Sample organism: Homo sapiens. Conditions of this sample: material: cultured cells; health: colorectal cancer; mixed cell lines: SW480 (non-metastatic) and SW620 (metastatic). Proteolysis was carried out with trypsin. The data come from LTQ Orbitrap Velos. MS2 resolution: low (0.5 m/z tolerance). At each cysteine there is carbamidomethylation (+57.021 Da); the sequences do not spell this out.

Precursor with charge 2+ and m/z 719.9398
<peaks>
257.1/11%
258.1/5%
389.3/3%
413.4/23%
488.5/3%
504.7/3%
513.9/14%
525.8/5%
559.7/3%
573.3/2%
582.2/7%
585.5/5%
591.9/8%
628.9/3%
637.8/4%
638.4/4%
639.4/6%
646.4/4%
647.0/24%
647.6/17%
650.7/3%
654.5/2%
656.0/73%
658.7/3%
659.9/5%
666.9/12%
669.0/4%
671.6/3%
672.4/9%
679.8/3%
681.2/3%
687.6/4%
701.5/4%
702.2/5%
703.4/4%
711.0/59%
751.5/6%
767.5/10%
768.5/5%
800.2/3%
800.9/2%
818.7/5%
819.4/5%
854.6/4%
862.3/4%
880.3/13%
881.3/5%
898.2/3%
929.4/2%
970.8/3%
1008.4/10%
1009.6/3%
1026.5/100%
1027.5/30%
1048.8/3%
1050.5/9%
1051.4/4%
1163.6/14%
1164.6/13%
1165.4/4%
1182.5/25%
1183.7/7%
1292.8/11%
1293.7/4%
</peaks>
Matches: {"KKGVPEKSPVLEK": "99%"}
Molecular formula: C65H115N17O19; Matched intensity: 73%; Cleavages seen: 10 of 12; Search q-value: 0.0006; From protein: Ladinin-1 (LAD1, O00515); Position in protein: 170-182; Precursor neutral mass: 1437.865 Da
Annotation:
| m/z | ion |
|---|---|
| 389.3 | y3 |
| 585.5 | y5 |
| 672.4 | y6 |
| 929.4 | y8 |
| 1026.5 | y9 |
| 513.9 | y9++ |
| 1182.5 | y11 |
| 591.9 | y11++ |
| 656.0 | y12++ |
| 257.1 | b2 |
| 413.4 | b4 |
| 639.4 | b6 |
| 767.5 | b7 |
| 854.6 | b8 |
| 1050.5 | b10 |
| 1163.6 | b11 |
| 1292.8 | b12 |
| 654.5 | y6-H2O |
| 1008.4 | y9-H2O |
| 647.0 | b12++ or y12-H2O++ |
| 711.0 | prec-H2O++ |
| 768.5 | b7 iso1 |
| 1027.5 | y9 iso1 |
| 1051.4 | b10 iso1 |
| 1164.6 | b11 iso1 |
| 1183.7 | y11 iso1 |